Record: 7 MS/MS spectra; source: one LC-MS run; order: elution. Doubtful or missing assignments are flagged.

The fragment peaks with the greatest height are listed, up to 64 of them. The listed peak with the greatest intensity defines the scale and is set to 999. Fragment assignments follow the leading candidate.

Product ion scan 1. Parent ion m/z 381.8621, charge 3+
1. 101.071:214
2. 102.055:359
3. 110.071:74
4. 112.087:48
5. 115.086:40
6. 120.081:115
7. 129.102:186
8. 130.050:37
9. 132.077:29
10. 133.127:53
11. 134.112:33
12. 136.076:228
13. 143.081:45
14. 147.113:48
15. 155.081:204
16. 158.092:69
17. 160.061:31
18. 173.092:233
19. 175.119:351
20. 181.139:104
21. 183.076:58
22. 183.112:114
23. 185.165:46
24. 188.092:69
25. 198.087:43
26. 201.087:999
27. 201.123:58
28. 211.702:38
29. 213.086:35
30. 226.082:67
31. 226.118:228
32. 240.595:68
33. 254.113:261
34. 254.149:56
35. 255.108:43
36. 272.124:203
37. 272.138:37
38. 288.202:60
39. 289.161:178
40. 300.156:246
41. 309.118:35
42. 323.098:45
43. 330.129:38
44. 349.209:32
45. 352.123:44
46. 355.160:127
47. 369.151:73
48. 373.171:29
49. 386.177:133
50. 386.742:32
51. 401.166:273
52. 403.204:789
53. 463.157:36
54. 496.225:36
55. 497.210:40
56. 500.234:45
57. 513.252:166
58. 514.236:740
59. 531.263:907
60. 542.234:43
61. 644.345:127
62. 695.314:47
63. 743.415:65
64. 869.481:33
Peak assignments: 101.07 (imm. Q); 102.06 (a1); 112.09 (imm. R-NH3); 115.09 (internal AA-CO); 143.08 (internal AA); 158.09 (y1-NH3); 173.09 (a2); 175.12 (y1); 183.08 (b2-H2O); 201.09 (b2); 254.11 (b3-H2O); 272.12 (b3); 272.14 (y2-NH3); 289.16 (y2); 300.16 (internal AEV); 373.17 (a4); 386.18 (y3-NH3); 401.17 (b4); 403.20 (y3); 500.23 (b5); 513.25 (y4-H2O); 514.24 (y4-NH3); 531.26 (y4); 644.35 (y5); 743.42 (y6)
Best hit: EAAEVLQNNR
Chance of being right: 99%
Alternatives: none found
Precursor error: -3.1 ppm; Source protein: NEDD8-conjugating enzyme Ubc12 (UBE2M, P61081); Protein positions: 148-157; Precursor neutral mass: 1142.564 Da; Stretches of unproven order: E1-A2

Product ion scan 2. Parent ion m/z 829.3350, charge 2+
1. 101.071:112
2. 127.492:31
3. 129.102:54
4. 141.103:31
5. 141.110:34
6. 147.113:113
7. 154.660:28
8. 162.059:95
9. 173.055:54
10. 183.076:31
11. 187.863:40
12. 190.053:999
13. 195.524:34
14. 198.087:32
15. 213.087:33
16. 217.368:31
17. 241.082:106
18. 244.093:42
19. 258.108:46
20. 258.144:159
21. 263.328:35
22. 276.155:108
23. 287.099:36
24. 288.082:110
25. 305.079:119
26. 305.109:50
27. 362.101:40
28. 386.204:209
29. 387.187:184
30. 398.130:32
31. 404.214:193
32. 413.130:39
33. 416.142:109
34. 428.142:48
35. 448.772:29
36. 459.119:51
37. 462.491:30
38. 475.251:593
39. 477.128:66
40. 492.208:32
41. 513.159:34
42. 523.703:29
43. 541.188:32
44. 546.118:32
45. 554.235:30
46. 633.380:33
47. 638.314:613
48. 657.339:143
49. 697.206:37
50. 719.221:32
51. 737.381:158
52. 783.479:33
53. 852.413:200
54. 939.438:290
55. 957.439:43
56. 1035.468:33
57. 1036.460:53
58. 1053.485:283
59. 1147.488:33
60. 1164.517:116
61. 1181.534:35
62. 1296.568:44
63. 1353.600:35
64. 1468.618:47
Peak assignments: 101.07 (imm. Q); 129.10 (y1-H2O); 147.11 (y1); 173.06 (internal GD); 244.09 (internal DQ); 258.11 (internal QE); 258.14 (y2-H2O); 276.16 (y2); 287.10 (internal NGD); 386.20 (y3-H2O); 387.19 (y3-NH3); 404.21 (y3); 475.25 (y4); 492.21 (internal YAQE); 638.31 (y5); 737.38 (y6); 852.41 (y7); 939.44 (y8); 1035.47 (y9-H2O); 1036.46 (y9-NH3); 1053.49 (y9); 1164.52 (y10-NH3); 1181.53 (y10); 1296.57 (y11); 1353.60 (y12)
Best hit: [Carbamyl]-M[Oxidation]NGDQNSDVYAQEK
Chance of being right: 90%
Alternatives: none found
Precursor error: -7.9 ppm; Source protein: Farnesyl pyrophosphate synthase (FDPS, P14324); Protein positions: 67-80; Precursor neutral mass: 1656.655 Da; Stretches of unproven order: M1-N2

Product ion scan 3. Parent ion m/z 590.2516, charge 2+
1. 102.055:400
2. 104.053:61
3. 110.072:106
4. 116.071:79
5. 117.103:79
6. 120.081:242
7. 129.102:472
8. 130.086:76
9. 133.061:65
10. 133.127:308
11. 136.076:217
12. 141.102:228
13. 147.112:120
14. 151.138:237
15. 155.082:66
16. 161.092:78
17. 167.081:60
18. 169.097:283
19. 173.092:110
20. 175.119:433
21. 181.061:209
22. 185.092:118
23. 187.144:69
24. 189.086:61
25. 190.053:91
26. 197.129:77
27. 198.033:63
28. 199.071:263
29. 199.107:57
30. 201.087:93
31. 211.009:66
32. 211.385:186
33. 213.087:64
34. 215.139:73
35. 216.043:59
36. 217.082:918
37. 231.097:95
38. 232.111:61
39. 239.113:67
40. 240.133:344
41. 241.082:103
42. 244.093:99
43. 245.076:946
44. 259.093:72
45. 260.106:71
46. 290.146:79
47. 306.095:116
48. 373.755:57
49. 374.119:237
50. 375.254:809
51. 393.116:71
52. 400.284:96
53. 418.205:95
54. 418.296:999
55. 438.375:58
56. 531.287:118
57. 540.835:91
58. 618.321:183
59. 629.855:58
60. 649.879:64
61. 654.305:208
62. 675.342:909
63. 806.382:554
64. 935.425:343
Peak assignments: 102.06 (imm. E); 104.05 (imm. M); 175.12 (y1); 217.08 (a2); 245.08 (b2); 290.15 (y2); 374.12 (b3); 418.21 (y3); 531.29 (y4); 618.32 (y5); 675.34 (y6); 806.38 (y7); 935.43 (y8)
Best hit: DEEMGSLQDR
Chance of being right: 99%
Alternatives: none found
Precursor error: +1.1 ppm; Source protein: Centrosomal protein of 128 kDa (CEP128, Q6ZU80); Protein positions: 945-954; Precursor neutral mass: 1178.489 Da; Stretches of unproven order: D1-E2

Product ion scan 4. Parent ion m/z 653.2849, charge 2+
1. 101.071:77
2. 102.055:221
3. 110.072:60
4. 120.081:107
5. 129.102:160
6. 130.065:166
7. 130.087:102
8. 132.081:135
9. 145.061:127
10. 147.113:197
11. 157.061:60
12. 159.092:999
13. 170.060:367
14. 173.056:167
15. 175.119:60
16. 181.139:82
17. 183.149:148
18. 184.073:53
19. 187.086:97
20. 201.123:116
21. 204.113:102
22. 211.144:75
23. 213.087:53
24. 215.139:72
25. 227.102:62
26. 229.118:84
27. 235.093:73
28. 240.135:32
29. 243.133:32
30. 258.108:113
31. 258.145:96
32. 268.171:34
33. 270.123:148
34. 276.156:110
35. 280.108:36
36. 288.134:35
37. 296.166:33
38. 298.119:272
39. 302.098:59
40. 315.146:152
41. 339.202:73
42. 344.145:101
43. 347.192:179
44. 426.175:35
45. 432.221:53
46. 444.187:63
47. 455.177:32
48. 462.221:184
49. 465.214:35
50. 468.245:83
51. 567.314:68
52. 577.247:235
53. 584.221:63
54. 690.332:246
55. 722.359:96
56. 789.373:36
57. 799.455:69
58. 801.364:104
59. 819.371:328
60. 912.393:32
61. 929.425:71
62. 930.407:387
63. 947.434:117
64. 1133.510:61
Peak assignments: 101.07 (imm. Q); 102.06 (imm. E); 129.10 (y1-H2O); 130.09 (y1-NH3); 145.06 (a1); 147.11 (y1); 159.09 (imm. W); 173.06 (b1); 201.12 (internal LD-CO); 215.14 (internal EL-CO); 229.12 (internal LD); 243.13 (internal EL); 258.11 (internal QE); 258.15 (y2-H2O); 276.16 (y2); 302.10 (internal DDA); 315.15 (internal WQ); 344.15 (internal LDD); 347.19 (y3); 426.18 (internal WQE-H2O); 444.19 (internal WQE); 462.22 (y4); 465.21 (y8-H2O++); 577.25 (y5); 690.33 (y6); 801.36 (y7-H2O); 819.37 (y7); 929.43 (y8-H2O); 930.41 (y8-NH3); 947.43 (y8); 1133.51 (y9)
Best hit: [Carbamyl]-EWQELDDAEK
Chance of being right: 99%
Alternatives: none found
Precursor error: +2.4 ppm; Source protein: 26S proteasome non-ATPase regulatory subunit 2 (PSMD2, Q13200); Protein positions: 169-178; Precursor neutral mass: 1304.555 Da; Stretches of unproven order: none

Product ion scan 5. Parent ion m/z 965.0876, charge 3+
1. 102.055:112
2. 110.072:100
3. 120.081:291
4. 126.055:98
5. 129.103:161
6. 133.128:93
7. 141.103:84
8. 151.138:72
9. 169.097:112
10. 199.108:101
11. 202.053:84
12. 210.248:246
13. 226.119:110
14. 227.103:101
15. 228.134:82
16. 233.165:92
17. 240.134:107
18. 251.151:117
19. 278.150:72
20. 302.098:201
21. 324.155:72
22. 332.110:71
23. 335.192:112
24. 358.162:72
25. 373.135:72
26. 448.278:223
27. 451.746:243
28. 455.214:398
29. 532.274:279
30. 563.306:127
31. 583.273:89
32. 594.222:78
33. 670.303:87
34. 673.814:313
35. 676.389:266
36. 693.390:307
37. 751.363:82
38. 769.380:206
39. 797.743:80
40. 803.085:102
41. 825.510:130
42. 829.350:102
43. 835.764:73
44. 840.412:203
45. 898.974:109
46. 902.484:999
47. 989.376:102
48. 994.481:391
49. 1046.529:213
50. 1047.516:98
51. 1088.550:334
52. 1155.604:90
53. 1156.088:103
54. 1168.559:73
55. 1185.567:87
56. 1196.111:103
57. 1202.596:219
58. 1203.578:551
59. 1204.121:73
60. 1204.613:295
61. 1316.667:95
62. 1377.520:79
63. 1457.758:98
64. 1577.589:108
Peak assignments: 102.06 (imm. E); 110.07 (imm. H); 120.08 (imm. F); 129.10 (y1-H2O); 251.15 (b2); 302.10 (internal EDG); 332.11 (internal SED); 335.19 (y3); 358.16 (internal ELD); 373.14 (internal DGEA); 448.28 (y4); 451.75 (y8++); 455.21 (internal PELD); 563.31 (y5); 594.22 (b11-H2O++); 676.39 (y6); 829.35 (b8); 902.48 (y8); 989.38 (b9); 1088.55 (y10); 1185.57 (y11-H2O); 1203.58 (y11); 1316.67 (y12); 1577.59 (b15)
Best hit: LHGGFDSDC[Carbamidomethyl]SEDGEALN[Deamidated]GEPELDLTSK
Chance of being right: 65%
Alternatives: LHGGFDSDC[Carbamidomethyl]SEDGEALNGEPELDLTSK isolated at M+1 (prob. 25%)
Source protein: GTP-binding protein 1 (GTPBP1, O00178); Protein positions: 38-64; Precursor neutral mass: 2892.241 Da

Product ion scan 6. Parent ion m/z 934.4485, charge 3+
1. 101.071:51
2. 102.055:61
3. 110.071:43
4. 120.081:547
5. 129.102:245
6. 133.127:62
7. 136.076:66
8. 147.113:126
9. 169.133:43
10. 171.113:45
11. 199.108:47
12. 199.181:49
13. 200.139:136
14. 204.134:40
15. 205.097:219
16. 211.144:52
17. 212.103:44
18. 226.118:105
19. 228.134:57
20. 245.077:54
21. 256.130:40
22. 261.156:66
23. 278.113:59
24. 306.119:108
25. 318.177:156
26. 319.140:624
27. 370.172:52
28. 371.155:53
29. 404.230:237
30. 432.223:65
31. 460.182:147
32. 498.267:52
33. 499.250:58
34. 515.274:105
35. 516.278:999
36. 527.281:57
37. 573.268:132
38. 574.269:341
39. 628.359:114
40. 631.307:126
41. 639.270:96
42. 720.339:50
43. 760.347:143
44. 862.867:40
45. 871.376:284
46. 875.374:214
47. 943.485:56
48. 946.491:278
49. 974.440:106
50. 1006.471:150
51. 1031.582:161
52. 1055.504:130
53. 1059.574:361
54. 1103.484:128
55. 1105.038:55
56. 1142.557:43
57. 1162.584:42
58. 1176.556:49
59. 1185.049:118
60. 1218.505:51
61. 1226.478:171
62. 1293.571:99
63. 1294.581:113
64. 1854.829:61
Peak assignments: 102.06 (imm. E); 120.08 (imm. F); 129.10 (y1-H2O); 147.11 (y1); 171.11 (internal PT-CO); 199.11 (internal PT); 200.14 (internal NI-CO); 205.10 (b2); 211.14 (internal LP); 212.10 (internal PN); 228.13 (internal NI); 245.08 (internal DE); 256.13 (internal PTG); 261.16 (y2); 318.18 (y3); 319.14 (b3); 370.17 (internal PTGN); 371.16 (internal DPTG); 404.23 (a4); 432.22 (b4); 498.27 (y5-H2O); 499.25 (y5-NH3); 515.27 (internal C[Carbamidomethyl]VVR); 516.28 (y5); 631.31 (y6); 639.27 (internal PPNTND); 760.35 (y7); 862.87 (y16-NH3++); 871.38 (y16++); 875.37 (y8); 946.49 (b8); 974.44 (y9); 1031.58 (a9); 1055.50 (y19++); 1059.57 (b9); 1103.48 (y10); 1105.04 (y20++); 1185.05 (y21++); 1218.51 (y11); 1854.83 (y17)
Best hit: FGNIC[Carbamidomethyl]VVRLPPNTNDEVDEDPTGNK isolated at M+1
Chance of being right: 90%
Alternatives: none found
Source protein: Splicing factor 3B subunit 3 (SF3B3, Q15393); Protein positions: 1050-1074; Precursor neutral mass: 2800.324 Da (M+1 peak); Stretches of unproven order: F1-G2, V7-R8, P10-N14, P21-T22

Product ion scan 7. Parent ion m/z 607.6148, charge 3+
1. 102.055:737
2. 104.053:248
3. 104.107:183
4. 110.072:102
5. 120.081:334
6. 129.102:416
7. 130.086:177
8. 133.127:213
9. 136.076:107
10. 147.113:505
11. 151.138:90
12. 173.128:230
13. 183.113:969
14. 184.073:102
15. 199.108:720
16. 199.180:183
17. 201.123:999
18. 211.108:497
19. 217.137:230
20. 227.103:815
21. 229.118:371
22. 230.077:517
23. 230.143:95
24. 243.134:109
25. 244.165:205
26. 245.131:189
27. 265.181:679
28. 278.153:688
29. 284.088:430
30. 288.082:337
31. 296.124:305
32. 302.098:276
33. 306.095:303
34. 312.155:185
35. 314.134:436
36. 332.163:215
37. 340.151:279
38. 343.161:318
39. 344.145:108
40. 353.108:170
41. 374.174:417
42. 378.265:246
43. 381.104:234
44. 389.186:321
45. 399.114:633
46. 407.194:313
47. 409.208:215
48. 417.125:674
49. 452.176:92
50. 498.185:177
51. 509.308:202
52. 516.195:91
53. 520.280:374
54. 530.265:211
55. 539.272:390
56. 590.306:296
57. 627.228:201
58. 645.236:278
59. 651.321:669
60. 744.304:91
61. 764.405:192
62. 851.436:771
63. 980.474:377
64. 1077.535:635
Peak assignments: 102.06 (a1); 104.05 (imm. M); 129.10 (y1-H2O); 130.09 (y1-NH3); 147.11 (y1); 199.11 (internal PE-CO); 201.12 (a2); 211.11 (b2-H2O); 217.14 (internal IM-CO); 227.10 (internal PE); 229.12 (b2); 243.13 (internal LE); 245.13 (internal IM); 278.15 (y2); 284.09 (internal EGD-H2O); 288.08 (internal GDD); 296.12 (internal PES-H2O); 302.10 (internal EGD); 312.16 (internal DVP); 314.13 (internal PES); 332.16 (internal SIM); 340.15 (b3-H2O); 374.17 (internal MLE); 389.19 (y3-H2O); 407.19 (y3); 417.13 (internal EGDD); 520.28 (y4); 530.27 (y9-H2O++); 539.27 (y9++); 627.23 (b6-H2O); 645.24 (b6); 651.32 (y5); 744.30 (b7); 764.41 (y6); 851.44 (y7); 980.47 (y8); 1077.54 (y9)
Best hit: EVEGDDVPESIMLEMK
Chance of being right: 99%
Alternatives: none found
Precursor error: +0.3 ppm; Source protein: Heterogeneous nuclear ribonucleoprotein U-like protein 2 (HNRNPUL2, Q1KMD3); Protein positions: 578-593; Precursor neutral mass: 1819.823 Da; Stretches of unproven order: E1-V2, E3-D6

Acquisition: In terms of species, the sample is from Homo sapiens. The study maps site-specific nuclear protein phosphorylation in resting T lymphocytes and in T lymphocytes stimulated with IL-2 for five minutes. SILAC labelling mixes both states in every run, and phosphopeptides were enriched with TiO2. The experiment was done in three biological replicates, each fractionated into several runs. Sample details: material: T lymphocyte nuclei; extract: TiO2 phosphopeptide enrichment; silac mix: resting vs IL-2 stimulated 5 min. Digested with trypsin. Fragmentation method: HCD.